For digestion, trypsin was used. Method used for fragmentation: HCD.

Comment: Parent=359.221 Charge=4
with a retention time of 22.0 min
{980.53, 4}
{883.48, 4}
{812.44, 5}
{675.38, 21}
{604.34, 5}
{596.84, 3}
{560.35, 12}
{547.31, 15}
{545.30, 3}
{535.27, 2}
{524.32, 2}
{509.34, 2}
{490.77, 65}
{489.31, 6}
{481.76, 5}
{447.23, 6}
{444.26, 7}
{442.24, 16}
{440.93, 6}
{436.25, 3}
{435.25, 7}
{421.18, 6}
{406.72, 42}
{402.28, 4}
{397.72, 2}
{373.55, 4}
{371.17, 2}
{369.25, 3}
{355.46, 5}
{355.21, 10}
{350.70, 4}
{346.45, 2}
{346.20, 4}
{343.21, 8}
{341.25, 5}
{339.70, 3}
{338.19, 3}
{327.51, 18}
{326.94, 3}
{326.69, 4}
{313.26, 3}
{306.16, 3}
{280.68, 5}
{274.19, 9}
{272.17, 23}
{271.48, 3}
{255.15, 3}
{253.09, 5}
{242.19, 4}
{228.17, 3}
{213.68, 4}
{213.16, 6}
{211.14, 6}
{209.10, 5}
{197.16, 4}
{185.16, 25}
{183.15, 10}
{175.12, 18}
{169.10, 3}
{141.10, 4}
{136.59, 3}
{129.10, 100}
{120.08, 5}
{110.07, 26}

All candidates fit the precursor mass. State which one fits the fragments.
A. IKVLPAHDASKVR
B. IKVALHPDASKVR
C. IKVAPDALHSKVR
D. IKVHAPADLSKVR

Option A, IKVLPAHDASKVR. The counts of b and y ions that match are 21 for A, 13 for B, 10 for C and 9 for D.

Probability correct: 0.99
Annotated peaks:
110.07,immonium H
141.10,internal PA-CO
169.10,internal PA
175.12,y1
183.15,internal LP-CO
185.16,internal VL-CO
209.10,internal AH
211.14,internal LP
213.16,internal VL
228.17,internal KV
242.19,b2
253.09,internal HD
271.48,y7+++
274.19,y2
280.68,y5++
306.16,internal PAH
313.26,a3
327.51,y9+++
338.19,y6++
341.25,b3
397.72,y7-H2O++
402.28,y3
406.72,y7++
421.18,internal PAHD
440.93,y12+++
442.24,y8++
481.76,y9-H2O++
489.31,y4
490.77,y9++
547.31,y10++
560.35,y5
596.84,y11++
675.38,y6
812.44,y7
883.48,y8
980.53,y9